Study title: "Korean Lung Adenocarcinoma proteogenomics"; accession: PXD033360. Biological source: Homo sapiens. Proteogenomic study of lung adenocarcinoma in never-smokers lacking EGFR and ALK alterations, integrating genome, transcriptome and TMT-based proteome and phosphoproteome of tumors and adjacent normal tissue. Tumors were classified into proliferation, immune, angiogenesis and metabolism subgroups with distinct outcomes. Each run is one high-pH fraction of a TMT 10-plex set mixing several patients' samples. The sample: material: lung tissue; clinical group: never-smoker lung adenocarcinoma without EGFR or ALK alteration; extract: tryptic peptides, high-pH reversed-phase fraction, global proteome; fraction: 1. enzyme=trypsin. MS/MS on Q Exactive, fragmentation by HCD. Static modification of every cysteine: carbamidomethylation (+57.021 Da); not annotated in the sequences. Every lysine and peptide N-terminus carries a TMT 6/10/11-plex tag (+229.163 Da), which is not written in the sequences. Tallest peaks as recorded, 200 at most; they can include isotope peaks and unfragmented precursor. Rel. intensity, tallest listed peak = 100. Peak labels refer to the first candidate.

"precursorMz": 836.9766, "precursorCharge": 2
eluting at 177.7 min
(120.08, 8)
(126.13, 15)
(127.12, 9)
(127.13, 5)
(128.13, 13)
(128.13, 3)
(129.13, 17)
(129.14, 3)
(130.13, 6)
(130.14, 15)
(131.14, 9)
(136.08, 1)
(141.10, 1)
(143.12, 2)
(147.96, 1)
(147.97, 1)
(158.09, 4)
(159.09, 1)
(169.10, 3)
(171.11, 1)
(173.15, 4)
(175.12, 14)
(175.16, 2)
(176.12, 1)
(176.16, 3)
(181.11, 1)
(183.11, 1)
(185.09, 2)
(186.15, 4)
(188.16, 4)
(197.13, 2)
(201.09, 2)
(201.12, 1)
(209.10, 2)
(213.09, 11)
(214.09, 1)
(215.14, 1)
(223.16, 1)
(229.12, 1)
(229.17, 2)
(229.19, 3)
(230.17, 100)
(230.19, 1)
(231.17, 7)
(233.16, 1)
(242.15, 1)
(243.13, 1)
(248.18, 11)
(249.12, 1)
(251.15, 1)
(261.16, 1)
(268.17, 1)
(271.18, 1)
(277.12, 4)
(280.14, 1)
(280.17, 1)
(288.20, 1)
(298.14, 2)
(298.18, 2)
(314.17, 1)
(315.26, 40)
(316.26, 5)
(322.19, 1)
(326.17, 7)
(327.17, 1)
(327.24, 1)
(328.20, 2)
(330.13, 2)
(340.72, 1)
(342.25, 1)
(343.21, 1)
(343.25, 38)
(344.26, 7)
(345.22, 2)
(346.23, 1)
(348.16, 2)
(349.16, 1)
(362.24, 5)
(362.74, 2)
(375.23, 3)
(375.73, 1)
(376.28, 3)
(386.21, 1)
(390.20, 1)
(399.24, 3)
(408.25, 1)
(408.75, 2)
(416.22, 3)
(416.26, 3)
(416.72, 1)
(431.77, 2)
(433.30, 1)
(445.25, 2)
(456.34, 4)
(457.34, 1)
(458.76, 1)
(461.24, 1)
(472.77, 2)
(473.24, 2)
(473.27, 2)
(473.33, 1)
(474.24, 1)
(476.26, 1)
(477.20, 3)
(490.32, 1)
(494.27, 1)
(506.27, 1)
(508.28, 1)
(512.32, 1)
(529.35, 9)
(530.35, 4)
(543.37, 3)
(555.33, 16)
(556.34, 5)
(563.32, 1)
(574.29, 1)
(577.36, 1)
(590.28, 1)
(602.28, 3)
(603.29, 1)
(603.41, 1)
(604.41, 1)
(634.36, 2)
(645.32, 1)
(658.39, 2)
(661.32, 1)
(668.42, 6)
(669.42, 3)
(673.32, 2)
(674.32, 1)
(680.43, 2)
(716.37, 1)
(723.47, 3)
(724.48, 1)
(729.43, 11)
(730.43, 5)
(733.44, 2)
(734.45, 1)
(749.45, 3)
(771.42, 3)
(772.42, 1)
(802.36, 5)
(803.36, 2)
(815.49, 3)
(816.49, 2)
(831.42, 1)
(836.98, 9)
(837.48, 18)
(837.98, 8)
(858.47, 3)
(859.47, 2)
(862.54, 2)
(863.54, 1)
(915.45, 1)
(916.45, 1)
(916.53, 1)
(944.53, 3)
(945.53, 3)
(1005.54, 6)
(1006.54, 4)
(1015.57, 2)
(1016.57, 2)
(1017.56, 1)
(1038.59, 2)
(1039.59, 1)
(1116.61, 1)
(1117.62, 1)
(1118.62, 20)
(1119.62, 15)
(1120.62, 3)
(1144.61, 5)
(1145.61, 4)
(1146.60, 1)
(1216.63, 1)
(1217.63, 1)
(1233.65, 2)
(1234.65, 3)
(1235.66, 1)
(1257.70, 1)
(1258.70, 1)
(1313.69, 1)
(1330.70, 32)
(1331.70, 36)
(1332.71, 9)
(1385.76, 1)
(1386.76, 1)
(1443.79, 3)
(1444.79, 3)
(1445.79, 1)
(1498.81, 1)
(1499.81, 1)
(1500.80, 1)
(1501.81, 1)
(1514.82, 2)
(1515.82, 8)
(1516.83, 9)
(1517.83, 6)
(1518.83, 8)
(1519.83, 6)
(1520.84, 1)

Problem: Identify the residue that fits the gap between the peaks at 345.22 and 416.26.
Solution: The gap is 71.04, which matches alanine (A), residue mass 71.04.

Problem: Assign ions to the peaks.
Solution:
ion	m/z
y1	175.12
y2	288.20
y3	345.22
y4	416.26
y5	529.35
y6	658.39
y7	729.43
y8	858.47
y9	1005.54
y10	1118.62
y11	1233.65
y12	1330.70
b1	343.25
b3	555.33
b4	668.42
b5	815.49
b6	944.53
b7	1015.57
b8	1144.61
b9	1257.70
b11	1385.76
y1-NH3	158.09
y2-NH3	271.18
y3-NH3	328.20
y4-NH3	399.24
y5-NH3	512.32
y11-NH3	1216.63
y12-NH3	1313.69
a1	315.26
a6	916.53
a8	1116.61
p(2+)	836.98
int GL-CO	143.12
int GL	171.11
int PD-CO	185.09
int EA	201.09
int DI-CO	201.12
int PD	213.09
int Q[+0.9840]I-CO	215.14
int DI	229.12
int IF-CO	233.16
int IAG	242.15
int Q[+0.9840]I	243.13
int FE-CO	249.12
int IF	261.16
int FE	277.12
int AQ[+0.9840]I	314.17
int PDI	326.17
int EAQ[+0.9840]	330.13
int FEA	348.16
int IFE	390.20
int IFEA	461.24
int PDIF	473.24
int FEAQ[+0.9840]	477.20
int PDIFE	602.28
int PDIFEA	673.32
imm. F	120.08
whole tag	230.17
tag reporter	126.13
tag reporter	127.12
tag reporter	127.13
tag reporter	128.13
tag reporter	128.13
tag reporter	129.13
tag reporter	129.14
tag reporter	130.13
tag reporter	130.14
tag reporter	131.14
y1 iso1	176.12
int PD iso1	214.09
whole tag iso1	231.17
a1 iso1	316.26
int PDI iso1	327.17
b1 iso1	344.26
y3 iso1	346.23
int FEA iso1	349.16
int PDIF iso1	474.24
y5 iso1	530.35
b3 iso1	556.34
int PDIFE iso1	603.29
b4 iso1	669.42
int PDIFEA iso1	674.32
y7 iso1	730.43
b5 iso1	816.49
p(2+) iso1	837.48
p(2+) iso2	837.98
y8 iso1	859.47
b6 iso1	945.53
y9 iso1	1006.54
b7 iso1	1016.57
b7 iso2	1017.56
a8 iso1	1117.62
y10 iso1	1119.62
y10 iso2	1120.62
b8 iso1	1145.61
y11-NH3 iso1	1217.63
y11 iso1	1234.65
y11 iso2	1235.66
b9 iso1	1258.70
y12 iso1	1331.70
y12 iso2	1332.71
b11 iso1	1386.76

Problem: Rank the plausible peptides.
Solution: LPDIFEAQ[+0.9840]IAGLR 99%

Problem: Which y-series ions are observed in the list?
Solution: y1, y2, y3, y4, y5, y6, y7, y8, y9, y10, y11 and y12.